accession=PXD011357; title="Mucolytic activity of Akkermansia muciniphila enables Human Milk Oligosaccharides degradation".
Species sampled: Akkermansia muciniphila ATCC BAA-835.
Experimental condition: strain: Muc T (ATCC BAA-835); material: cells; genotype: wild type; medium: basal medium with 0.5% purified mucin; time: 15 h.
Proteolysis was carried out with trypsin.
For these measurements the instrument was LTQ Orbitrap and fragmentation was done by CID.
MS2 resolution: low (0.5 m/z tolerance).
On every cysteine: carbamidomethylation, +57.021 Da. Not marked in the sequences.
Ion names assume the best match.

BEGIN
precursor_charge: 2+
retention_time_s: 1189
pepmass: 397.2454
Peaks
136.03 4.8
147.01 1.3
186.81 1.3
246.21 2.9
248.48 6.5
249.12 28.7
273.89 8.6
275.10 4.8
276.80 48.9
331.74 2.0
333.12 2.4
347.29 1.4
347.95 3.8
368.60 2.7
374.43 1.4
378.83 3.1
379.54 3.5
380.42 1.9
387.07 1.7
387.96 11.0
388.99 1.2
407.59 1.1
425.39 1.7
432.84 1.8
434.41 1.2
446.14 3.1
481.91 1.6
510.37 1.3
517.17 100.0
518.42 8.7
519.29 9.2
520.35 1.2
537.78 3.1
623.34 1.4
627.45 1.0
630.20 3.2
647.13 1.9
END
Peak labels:
y3 +VSK: 333.12
y4 +I: 446.14
y5 +A: 517.17
y6 +I: 630.20
b2 +YI: 276.80
b3 +A: 347.95
a2: 249.12
prec-18^2: 387.96
Putative peptide: YIAIVSK [low]; else YIALVSK [low]
Observed mass: 792.476 Da